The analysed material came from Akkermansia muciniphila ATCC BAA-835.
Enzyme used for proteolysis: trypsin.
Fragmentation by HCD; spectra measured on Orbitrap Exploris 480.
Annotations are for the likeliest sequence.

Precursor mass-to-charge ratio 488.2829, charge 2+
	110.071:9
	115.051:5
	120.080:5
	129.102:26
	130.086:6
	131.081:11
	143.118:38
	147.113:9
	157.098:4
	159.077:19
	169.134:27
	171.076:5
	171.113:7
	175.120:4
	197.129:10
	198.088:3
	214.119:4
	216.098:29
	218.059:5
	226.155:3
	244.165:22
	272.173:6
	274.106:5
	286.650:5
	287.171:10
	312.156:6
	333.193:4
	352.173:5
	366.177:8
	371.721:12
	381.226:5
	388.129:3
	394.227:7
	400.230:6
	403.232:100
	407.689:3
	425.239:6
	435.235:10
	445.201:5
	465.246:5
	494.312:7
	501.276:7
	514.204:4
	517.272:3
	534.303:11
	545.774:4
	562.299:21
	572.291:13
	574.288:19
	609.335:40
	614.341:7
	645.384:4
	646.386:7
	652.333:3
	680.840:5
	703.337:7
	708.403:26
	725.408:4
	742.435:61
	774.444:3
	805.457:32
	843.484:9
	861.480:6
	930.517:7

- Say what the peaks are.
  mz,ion
403.23,y7++
609.34,y5
143.12,a2
805.46,y7
708.40,y6
129.10,y1-H2O
244.17,y2
562.30,internal-PVDIH
147.11,y1
110.07,imm(H)
366.18,internal-DIH
494.31,y4
171.11,b2
394.23,y7-H2O++
130.09,y1-NH3
425.24,internal-IPVD
312.16,internal-PVD
381.23,y3
465.25,internal-VDIH
226.16,y2-H2O

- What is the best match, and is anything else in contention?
  - GIPVDIHPK: 0.90
Likely also present: TGGVGGCSTPGRVWK (3+, m/z 487.91): b2 159.08, b3 216.10, y2 333.19, y5 645.38, y6 742.44, y7 843.48, y8 930.52